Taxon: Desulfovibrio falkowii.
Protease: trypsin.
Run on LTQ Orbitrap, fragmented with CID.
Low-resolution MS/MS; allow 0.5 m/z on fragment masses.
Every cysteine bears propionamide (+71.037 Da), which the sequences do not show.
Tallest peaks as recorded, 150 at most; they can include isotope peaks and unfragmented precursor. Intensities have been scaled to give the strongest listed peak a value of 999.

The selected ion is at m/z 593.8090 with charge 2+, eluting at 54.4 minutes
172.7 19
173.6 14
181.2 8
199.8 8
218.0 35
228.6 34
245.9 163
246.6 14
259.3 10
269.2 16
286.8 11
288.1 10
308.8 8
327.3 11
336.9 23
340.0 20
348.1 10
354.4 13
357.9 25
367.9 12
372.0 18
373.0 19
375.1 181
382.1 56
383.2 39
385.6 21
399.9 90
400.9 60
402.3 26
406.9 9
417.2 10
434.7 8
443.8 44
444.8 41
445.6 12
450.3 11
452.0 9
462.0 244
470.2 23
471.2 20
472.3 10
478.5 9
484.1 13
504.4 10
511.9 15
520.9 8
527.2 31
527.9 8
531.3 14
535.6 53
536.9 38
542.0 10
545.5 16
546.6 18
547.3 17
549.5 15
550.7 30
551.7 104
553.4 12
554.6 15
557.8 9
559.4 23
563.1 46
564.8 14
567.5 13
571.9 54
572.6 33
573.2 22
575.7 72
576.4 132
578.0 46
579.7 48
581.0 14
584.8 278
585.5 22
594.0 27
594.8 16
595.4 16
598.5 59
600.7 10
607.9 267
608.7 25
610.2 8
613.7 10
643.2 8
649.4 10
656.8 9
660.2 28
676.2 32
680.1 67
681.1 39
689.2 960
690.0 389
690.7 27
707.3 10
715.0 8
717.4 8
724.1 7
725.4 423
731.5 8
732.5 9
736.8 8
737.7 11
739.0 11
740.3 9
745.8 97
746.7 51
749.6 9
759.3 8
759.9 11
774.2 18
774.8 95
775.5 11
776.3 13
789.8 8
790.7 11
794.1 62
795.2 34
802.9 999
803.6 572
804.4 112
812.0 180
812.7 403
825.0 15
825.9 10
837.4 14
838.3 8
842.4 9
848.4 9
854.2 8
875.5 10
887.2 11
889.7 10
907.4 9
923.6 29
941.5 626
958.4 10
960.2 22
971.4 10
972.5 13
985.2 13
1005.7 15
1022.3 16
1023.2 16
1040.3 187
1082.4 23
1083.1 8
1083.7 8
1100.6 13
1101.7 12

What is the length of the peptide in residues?
Peptide length = 11 residues.

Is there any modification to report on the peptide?
No, none.

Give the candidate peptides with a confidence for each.
NMESPTGPLIK, probability 99%

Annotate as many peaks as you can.
- 470.2: y4
- 527.2: y5
- 725.4: y7
- 812.7: y8
- 941.5: y9
- 245.9: b2
- 375.1: b3
- 462.0: b4
- 660.2: b6
- 1040.3: b10
- 357.9: b3-NH3
- 218.0: a2
- 584.8: prec-H2O++

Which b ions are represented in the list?
b2, b3, b4, b6 and b10.